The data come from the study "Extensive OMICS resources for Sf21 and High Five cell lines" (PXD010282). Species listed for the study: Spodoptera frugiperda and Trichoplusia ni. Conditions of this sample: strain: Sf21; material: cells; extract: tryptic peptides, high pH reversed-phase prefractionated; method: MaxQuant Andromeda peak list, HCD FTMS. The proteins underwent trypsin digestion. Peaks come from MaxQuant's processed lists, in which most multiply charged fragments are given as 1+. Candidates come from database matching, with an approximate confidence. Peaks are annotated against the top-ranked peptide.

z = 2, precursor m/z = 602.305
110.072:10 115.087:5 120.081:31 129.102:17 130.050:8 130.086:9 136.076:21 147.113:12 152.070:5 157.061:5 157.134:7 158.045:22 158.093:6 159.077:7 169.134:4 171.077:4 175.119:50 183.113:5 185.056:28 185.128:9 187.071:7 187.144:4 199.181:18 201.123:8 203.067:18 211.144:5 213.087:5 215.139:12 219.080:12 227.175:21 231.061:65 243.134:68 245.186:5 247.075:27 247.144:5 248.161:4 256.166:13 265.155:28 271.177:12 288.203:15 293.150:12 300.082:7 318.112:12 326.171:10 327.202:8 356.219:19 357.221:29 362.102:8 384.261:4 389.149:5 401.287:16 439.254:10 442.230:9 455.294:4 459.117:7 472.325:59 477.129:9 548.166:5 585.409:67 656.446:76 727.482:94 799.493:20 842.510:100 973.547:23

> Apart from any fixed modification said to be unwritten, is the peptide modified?
Yes, record deamidation on N1.

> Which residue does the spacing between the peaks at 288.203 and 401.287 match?
Gap of 113.084 observed, consistent with residue mass 113.084 for leucine or isoleucine (L/I).

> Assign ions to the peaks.
y8 842.51 | y7 727.48 | y6 656.45 | y5 585.41 | b2 231.06 | y4 472.33 | y1 175.12 | internal-DM 247.08 | y9 973.55 | internal-IL 227.18 | internal-IL-CO 199.18 | a2 203.07 | y3 401.29 | y2 288.20 | internal-AAI 256.17 | y2-NH3 271.18 | internal-MDA 318.11 | internal-DM-CO 219.08 | internal-AI 185.13 | b4 477.13 | b3 362.10 | internal-AAIA 327.20 | b4-H2O 459.12 | internal-DA-CO 159.08 | internal-DA 187.07 | internal-AI-CO 157.13 | y1-NH3 158.09 | internal-MDAA 389.15 | b5 548.17 | y4-NH3 455.29 | y3-NH3 384.26

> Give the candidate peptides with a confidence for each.
N[+0.9840]DMDAAIAILR, high

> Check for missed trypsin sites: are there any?
The peptide contains none.

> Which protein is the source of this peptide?
AP-3 complex subunit delta (LOC118262363, A0A9R0CUB8, Spodoptera frugiperda), residues 540 to 550; number of other genes with the same peptide: 1.

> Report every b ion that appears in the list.
b2, b3, b4 and b5.

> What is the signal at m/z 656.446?
It is y6 at m/z 656.446: the last 6 residues (AIAILR), charge 1+.